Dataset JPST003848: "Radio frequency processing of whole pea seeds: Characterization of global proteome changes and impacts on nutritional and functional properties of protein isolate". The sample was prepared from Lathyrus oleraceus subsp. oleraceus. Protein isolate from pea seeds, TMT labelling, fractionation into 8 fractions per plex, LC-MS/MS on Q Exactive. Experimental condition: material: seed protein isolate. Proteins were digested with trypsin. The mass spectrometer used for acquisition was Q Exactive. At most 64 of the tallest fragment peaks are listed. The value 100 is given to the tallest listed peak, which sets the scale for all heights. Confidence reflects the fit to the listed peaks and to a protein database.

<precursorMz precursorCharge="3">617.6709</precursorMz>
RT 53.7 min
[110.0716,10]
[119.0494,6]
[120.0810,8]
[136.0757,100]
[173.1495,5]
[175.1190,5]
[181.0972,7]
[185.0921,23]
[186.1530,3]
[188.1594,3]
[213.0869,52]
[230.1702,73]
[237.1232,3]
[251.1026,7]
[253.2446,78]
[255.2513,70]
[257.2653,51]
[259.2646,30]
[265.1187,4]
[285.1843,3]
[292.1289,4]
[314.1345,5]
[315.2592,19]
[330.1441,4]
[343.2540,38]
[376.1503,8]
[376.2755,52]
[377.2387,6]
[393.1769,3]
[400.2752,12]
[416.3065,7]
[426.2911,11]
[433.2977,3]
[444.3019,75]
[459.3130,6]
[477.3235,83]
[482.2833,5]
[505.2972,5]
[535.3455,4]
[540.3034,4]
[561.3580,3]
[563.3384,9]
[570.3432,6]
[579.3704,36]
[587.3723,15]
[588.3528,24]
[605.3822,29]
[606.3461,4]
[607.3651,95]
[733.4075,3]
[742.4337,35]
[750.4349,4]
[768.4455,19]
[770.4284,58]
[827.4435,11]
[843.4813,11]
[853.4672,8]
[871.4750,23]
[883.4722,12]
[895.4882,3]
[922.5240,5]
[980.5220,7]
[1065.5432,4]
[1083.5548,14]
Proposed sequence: (+229.16)-LTYYTPDYQTK(+229.16), probability 0.99
Theoretical neutral mass: 1849.9868 Da; Precursor error: +2.2 ppm; Share of listed intensity explained: 72%; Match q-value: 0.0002; Residues the ladder does not order: none
Fragment matches: immonium Y = 136.0757; internal-PD-CO = 185.0921; internal-PD = 213.0869; intact tag = 230.1702; internal-TY-CO = 237.1232; internal-TY = 265.1187; internal-YQ = 292.1289; internal-TPD = 314.1345; a1 = 315.2592; b1 = 343.2540; internal-PDY = 376.1503; y1 = 376.2755; internal-YQT = 393.1769; a2 = 416.3065; b2-H2O = 426.2911; b2 = 444.3019; y2-H2O = 459.3130; y2 = 477.3235; a3 = 579.3704; y3-H2O = 587.3723; y3-NH3 = 588.3528; y3 = 605.3822; b3 = 607.3651; a4 = 742.4337; y4-H2O = 750.4349; y4 = 768.4455; b4 = 770.4284; a5 = 843.4813; b5-H2O = 853.4672; b5 = 871.4750; y5 = 883.4722; y6 = 980.5220; b7-H2O = 1065.5432; b7 = 1083.5548